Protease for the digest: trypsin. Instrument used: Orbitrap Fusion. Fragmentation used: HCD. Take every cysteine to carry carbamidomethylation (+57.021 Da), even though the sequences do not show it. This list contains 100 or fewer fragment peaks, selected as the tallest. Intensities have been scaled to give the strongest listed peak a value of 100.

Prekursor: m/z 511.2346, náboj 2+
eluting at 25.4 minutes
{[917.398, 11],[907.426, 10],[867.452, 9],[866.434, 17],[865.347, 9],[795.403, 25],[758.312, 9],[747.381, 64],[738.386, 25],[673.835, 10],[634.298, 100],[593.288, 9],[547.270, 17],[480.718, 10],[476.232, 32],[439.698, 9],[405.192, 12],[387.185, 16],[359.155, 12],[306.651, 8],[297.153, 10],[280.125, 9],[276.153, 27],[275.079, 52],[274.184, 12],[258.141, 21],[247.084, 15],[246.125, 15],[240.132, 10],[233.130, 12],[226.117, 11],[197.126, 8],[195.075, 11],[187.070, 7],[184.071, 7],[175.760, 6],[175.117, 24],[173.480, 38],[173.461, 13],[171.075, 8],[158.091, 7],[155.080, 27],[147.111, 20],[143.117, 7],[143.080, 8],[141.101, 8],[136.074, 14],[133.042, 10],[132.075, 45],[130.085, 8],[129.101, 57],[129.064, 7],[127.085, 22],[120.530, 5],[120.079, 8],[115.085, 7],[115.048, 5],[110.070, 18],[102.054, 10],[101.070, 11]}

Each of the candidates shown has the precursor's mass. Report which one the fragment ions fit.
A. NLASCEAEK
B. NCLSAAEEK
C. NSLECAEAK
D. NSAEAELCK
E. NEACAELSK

B
The number of matched b and y ions is 4 for A, 9 for B, 2 for C, 2 for D and 2 for E.

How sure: 99%
Identified fragments:
y1: 147.111
y2: 276.153
y3: 405.192
y4: 476.232
y5: 547.270
y6: 634.298
y7: 747.381
y8: 907.426
b2: 275.079
y1-H2O: 129.101
y1-NH3: 130.085
y2-H2O: 258.141
y3-H2O: 387.185
a2: 247.084
internal SAAE: 359.155
imm(E): 102.054
imm(C(cam)): 133.042